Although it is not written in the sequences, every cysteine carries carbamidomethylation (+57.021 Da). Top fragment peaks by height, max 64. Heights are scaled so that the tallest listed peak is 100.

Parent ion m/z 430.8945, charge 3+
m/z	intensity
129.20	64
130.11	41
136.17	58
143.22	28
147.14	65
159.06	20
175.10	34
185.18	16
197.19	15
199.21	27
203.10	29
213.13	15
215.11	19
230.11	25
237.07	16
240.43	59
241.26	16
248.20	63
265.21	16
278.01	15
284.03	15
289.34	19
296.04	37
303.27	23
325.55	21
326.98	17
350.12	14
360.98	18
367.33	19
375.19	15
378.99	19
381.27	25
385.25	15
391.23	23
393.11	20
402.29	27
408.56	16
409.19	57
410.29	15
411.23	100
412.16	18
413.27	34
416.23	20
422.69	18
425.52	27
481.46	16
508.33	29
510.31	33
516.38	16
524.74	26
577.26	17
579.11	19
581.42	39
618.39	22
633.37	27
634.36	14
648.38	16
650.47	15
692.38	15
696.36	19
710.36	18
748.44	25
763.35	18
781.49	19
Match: TGHLVSDAVYTK
Estimated confidence: 99%
Not ruled out: none close
Calculated mass: 1289.6616 Da
Bond coverage: 10 of 11
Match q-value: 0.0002
Source protein: Tol-Pal system protein TolB (tolB, A0AAX3WHL1)
Location: 153-164
Order not shown by the fragments: T1-G2
Annotation:
129.20: y1-18
136.17: imm Y
147.14: y1
159.06: b2
248.20: y2
296.04: b3
381.27: a4
391.23: b8(2+) or b4-18
409.19: b4
410.29: b4 13C
411.23: y3
412.16: y3 13C
508.33: b5
510.31: y4
581.42: y5
692.38: b7-18
696.36: y6
710.36: b7
763.35: b8-18
781.49: b8

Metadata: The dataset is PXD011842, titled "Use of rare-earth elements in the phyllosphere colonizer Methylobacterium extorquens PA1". This sample is of Methylorubrum extorquens PA1 origin. Sample details: strain: PA1; material: bacterial cells; setting: in planta (Arabidopsis thaliana phyllosphere). The digesting enzyme was trypsin. Precursors were fragmented using HCD; instrument: Orbitrap Fusion. Fragment tolerance: 0.5 m/z.